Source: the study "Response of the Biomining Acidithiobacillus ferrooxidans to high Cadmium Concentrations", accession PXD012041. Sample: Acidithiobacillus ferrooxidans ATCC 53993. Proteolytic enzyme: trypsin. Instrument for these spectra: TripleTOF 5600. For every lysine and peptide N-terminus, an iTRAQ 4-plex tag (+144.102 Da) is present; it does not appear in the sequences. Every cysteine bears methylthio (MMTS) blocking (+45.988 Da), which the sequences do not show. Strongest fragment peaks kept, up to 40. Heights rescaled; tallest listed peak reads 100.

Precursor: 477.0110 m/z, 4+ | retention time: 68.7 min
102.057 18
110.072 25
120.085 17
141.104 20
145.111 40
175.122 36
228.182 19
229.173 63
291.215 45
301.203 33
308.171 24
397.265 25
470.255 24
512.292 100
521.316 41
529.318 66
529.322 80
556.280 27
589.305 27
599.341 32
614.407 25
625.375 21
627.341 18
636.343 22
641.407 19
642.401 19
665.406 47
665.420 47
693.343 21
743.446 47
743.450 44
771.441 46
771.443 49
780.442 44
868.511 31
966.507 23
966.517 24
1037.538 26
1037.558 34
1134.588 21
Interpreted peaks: 175.122: y1 +R, 665.420: y4 +AKF, 780.442: y5 +D, 966.517: y7 +AD, 1037.558: y8 +A, 1134.588: y9 +P, 529.322: b3 +LRD, 642.401: b4 +L, 771.443: b5 +E, 868.511: b6 +P, 397.265: b2-NH3, 512.292: b3-NH3, 625.375: b4-NH3, 614.407: a4, 743.450: a5, 145.111: intact tag
Best match: LRDLEPAADDAKFR (very strong)
Chemical formula: C78[13C]6H137N23[15N]2O25 | Precursor mass error: -11.0 ppm | Cleavages seen: 8 of 13 | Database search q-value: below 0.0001 | Source protein: Alpha-1,4 glucan phosphorylase (DN052_05635, A0A2W1KJH2) | Residues: 512-525 | Measured neutral mass: 1904.015 Da | Order not fixed by the main ion series: L1-D3, A8-D9, A11-F13